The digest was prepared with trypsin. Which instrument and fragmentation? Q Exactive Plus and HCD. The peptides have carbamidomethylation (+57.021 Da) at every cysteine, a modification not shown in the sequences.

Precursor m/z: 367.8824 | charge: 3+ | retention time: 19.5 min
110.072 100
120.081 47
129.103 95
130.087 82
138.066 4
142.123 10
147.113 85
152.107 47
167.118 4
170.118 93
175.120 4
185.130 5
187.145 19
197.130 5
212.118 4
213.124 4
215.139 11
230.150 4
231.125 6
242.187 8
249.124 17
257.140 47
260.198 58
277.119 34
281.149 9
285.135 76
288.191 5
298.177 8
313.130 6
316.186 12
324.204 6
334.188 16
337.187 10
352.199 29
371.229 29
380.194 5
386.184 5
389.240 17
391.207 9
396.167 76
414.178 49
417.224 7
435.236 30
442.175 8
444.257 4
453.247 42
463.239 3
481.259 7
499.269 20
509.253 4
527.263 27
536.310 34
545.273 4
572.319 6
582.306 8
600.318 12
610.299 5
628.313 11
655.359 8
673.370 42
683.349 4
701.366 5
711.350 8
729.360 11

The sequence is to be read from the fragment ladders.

The neutral mass calculated from the precursor m/z 367.8824 and charge 3+ is 1100.625 Da.

y series, read from the C-terminus, beginning at water plus a proton (19.018):
y1 147.113: +128.095 = K
y2 260.198: +113.085 = L/I
y3 389.240: +129.042 = E
y4 536.310: +147.070 = F
y5 673.370: +137.060 = H
Step from the last y ion to MH+: 428.26 = a stretch that the mass alone does not identify

That gives [428.26]HFELK; these steps do not settle the rest. Any L could be I.

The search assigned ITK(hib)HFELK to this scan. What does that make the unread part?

ITK(hib) accounts for the 428.26 gap (calc. 428.263).
Total: 1100.623 Da calculated, 1100.625 Da from the precursor.

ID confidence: 90%
Peak annotations: 110.072 (imm H), 120.081 (imm F), 129.103 (y(1)-H2O), 130.087 (y(1)-NH3), 147.113 (y(1)), 187.145 (a(2)), 197.130 (b(2)-H2O), 215.139 (b(2)), 242.187 (y(2)-H2O), 260.198 (y(2)), 337.187 (y(5)^2), 371.229 (y(3)-H2O), 389.240 (y(3)), 396.167 (internal-HFE-H2O), 414.178 (internal-HFE), 435.236 (internal-TK(hib)H-H2O), 444.257 (y(6)^2), 453.247 (internal-TK(hib)H), 499.269 (internal-K(hib)HF), 527.263 (internal-HFEL), 536.310 (y(4)), 600.318 (internal-TK(hib)HF), 628.313 (internal-K(hib)HFE), 655.359 (y(5)-H2O), 673.370 (y(5))